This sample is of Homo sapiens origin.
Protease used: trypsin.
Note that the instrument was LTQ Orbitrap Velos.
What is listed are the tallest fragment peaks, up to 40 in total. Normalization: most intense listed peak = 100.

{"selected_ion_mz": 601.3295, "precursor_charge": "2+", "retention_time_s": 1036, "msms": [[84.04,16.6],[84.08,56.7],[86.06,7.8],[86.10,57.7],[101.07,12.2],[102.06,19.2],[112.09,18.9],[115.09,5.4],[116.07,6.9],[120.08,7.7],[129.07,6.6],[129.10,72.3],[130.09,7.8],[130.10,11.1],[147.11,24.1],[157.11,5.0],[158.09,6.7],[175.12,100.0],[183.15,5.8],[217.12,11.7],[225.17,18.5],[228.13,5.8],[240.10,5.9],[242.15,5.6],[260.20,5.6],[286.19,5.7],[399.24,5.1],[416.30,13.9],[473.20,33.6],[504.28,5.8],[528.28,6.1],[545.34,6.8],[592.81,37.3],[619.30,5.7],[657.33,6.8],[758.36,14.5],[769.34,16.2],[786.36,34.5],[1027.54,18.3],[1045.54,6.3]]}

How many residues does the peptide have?
Residues: 9.

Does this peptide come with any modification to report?
None.

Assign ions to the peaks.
[(84.04, "imm. E-H2O"), (84.08, "imm. K-NH3"), (86.10, "imm. L/I"), (102.06, "imm. E"), (112.09, "imm. R-NH3"), (157.11, "y1-H2O"), (158.09, "y1-NH3"), (175.12, "y1"), (286.19, "y2-NH3"), (399.24, "b3"), (416.30, "y3"), (528.28, "b4"), (545.34, "y4"), (592.81, "p-NH3++"), (657.33, "b5"), (758.36, "a6"), (769.34, "b6-NH3"), (786.36, "b6"), (1027.54, "b8"), (1045.54, "y8")]

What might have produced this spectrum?
RLEEEEIKR
Match confidence: confident